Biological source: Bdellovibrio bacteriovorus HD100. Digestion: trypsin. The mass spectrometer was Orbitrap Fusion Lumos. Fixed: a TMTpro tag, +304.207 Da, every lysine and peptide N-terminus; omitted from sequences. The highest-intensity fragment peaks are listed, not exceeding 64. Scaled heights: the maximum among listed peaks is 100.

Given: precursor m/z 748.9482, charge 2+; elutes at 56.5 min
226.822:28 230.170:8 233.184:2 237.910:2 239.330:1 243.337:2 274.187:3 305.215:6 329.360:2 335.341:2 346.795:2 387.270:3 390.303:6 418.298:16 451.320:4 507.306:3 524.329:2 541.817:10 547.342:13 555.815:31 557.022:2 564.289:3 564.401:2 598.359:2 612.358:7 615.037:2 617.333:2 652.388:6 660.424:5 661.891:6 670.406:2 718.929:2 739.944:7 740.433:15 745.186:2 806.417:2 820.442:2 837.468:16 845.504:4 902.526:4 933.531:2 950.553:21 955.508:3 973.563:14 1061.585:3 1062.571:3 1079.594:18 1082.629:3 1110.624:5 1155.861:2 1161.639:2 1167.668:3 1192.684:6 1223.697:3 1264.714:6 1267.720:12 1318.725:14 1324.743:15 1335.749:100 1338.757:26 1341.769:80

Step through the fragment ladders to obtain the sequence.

The precursor appears at m/z 748.9482 with charge 2+; its neutral mass is 1495.882 Da.

y-ion series, C-terminus onward, starting at 19.018 (water plus a proton):
y2 274.187: +255.169 = a mass that would fit R + V
y3 387.270: +113.083 = L/I
y4 524.329: +137.059 = H
y ion 652.388: +128.059 = a mass that would fit Q, or A + G
y ion 837.468: +185.080 = a mass that would fit A + N, or G + Q
y ion 950.553: +113.085 = L/I
y ion 1079.594: +129.041 = E
Last y -> MH+ (whole peptide): 417.30 = L/I with the terminal +304.21

The b series is read from the N-terminus and starts from a proton (1.007):
b1 418.298: +417.291 = L/I with the terminal +304.21
b2 547.342: +129.044 = E
b3 660.424: +113.082 = L/I
b5 845.504: +185.080 = a mass that would fit A + N, or G + Q
b6 902.526: +57.022 = G
b7 973.563: +71.037 = A
b8 1110.624: +137.061 = H
b9 1223.697: +113.073 = L/I
From the final b ion to the whole peptide (MH+ minus water): 255.18 = a mass that would fit R + V

That gives LEL<185.080>GAHL<255.169>; these steps do not settle the rest. Read L as L or I.

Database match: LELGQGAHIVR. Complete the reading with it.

185.080: GQ, 185.080 by calculation
255.169: VR, 255.170 by calculation
Peptide mass: 1495.880 Da (calculated).

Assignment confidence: very strong
Explained peaks:
y2	274.19
tag ion	305.22
y3	387.27
a1	390.30
b1	418.30
y4-NH3	507.31
y4	524.33
b2	547.34
b8++	555.82
b9++	612.36
y6	652.39
b3	660.42
b10++	661.89
p-H2O++	739.94
p-NH3++	740.43
y8-NH3	820.44
y8	837.47
b5	845.50
b6	902.53
y9-NH3	933.53
y9	950.55
b7	973.56
y10-H2O	1061.59
y10-NH3	1062.57
y10	1079.59
a8	1082.63
b8	1110.62
b9	1223.70